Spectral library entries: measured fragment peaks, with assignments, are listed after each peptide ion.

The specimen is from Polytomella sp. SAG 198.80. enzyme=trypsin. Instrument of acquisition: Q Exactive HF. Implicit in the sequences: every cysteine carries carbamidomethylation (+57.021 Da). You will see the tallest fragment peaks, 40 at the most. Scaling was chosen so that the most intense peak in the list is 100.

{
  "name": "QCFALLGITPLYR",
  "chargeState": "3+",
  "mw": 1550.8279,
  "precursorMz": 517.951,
  "mz": [101.071, 120.081, 129.102, 136.076, 147.112, 167.055, 175.119, 197.129, 204.134, 211.357, 215.138, 225.123, 233.128, 261.124, 299.061, 317.217, 344.976, 353.181, 359.025, 361.194, 388.251, 404.190, 415.034, 419.139, 457.244, 490.175, 499.290, 505.234, 507.194, 530.267, 531.298, 548.316, 588.335, 605.333, 649.365, 740.356, 745.202, 762.440, 773.324, 819.458],
  "h": [9, 19, 14, 12, 11, 8, 12, 21, 24, 10, 8, 10, 18, 20, 52, 14, 11, 34, 14, 8, 18, 10, 12, 12, 18, 21, 32, 22, 14, 41, 18, 100, 42, 24, 61, 27, 31, 30, 30, 44],
  "annotation": ["a1", "F immonium", "", "Y immonium", "", "", "y1", "", "", "", "", "", "", "", "", "", "", "", "", "", "", "", "", "b3-NH3", "", "b4-NH3", "", "", "b4", "", "y4-NH3", "y4", "", "", "y5", "", "", "y6", "", "y7"]
}
Certainty: high

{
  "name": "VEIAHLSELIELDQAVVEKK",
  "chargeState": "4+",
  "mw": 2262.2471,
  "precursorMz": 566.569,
  "mz": [120.081, 129.102, 201.123, 229.118, 289.116, 436.185, 475.252, 503.320, 547.301, 550.292, 554.296, 572.304, 602.385, 615.313, 627.318, 642.295, 651.340, 673.423, 694.377, 724.366, 749.341, 762.366, 764.422, 780.382, 784.458, 801.477, 827.357, 836.371, 861.447, 879.449, 884.411, 893.469, 901.367, 906.480, 916.497, 936.541, 992.538, 1006.545, 1029.592, 1105.590],
  "h": [13, 10, 12, 10, 9, 10, 10, 21, 12, 12, 10, 100, 15, 12, 11, 9, 20, 35, 9, 10, 23, 32, 29, 14, 12, 13, 13, 55, 14, 55, 15, 57, 17, 19, 30, 29, 51, 28, 29, 16],
  "annotation": ["", "y1-H2O", "a2", "b2", "", "", "", "y4", "", "b5", "", "", "y5", "", "", "", "", "y6", "", "", "", "", "", "", "y7-NH3", "y7", "", "", "b8-H2O", "b8", "", "", "", "", "y8", "", "b9", "", "y9", ""]
}
Certainty: high

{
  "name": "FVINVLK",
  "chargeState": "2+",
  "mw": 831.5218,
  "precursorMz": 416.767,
  "mz": [103.054, 120.081, 129.102, 130.086, 147.112, 175.119, 183.148, 185.164, 186.123, 201.122, 213.159, 214.118, 215.102, 219.149, 226.154, 228.134, 233.164, 242.186, 244.165, 247.143, 260.196, 261.160, 282.182, 299.207, 327.201, 357.249, 359.264, 395.262, 398.275, 402.206, 426.271, 440.287, 456.280, 473.308, 571.344, 586.390, 685.455],
  "h": [1, 61, 4, 2, 7, 1, 1, 3, 3, 1, 4, 5, 1, 39, 5, 31, 20, 2, 45, 9, 18, 3, 2, 2, 64, 10, 14, 2, 5, 4, 7, 4, 5, 29, 39, 100, 39],
  "annotation": ["", "F immonium", "y1-H2O", "y1-NH3", "y1", "", "", "internal VI-CO", "internal NV-CO", "", "internal VI", "internal NV", "", "a2", "", "internal IN", "", "y2-H2O", "", "b2", "y2", "", "", "", "internal VIN", "", "y3", "", "", "", "internal VINV", "internal INVL", "y4-NH3", "y4", "", "y5", "y6"]
}
Certainty: high

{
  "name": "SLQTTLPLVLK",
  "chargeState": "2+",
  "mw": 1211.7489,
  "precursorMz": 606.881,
  "mz": [120.081, 129.102, 136.075, 147.112, 173.128, 175.119, 201.123, 217.133, 245.128, 310.212, 334.139, 431.192, 439.218, 497.817, 550.248, 568.263, 569.401, 615.308, 635.381, 669.305, 682.479, 724.372, 735.435, 759.368, 770.442, 782.393, 783.530, 788.901, 822.357, 862.485, 884.580, 906.417, 911.426, 931.475, 935.527, 968.454, 995.617, 1003.494, 1012.648, 1115.522],
  "h": [8, 6, 6, 6, 17, 5, 6, 26, 8, 12, 6, 8, 25, 13, 6, 11, 65, 6, 8, 33, 14, 14, 7, 7, 6, 24, 13, 6, 5, 11, 34, 7, 10, 10, 7, 100, 10, 21, 14, 86],
  "annotation": ["", "y1-H2O", "", "y1", "a2", "", "b2", "", "", "internal PLV", "", "", "", "y9-H2O²⁺", "", "", "y5", "", "", "", "y6", "", "", "", "", "", "y7", "", "", "", "y8", "", "", "", "", "", "y9-NH3", "", "", ""]
}
Certainty: high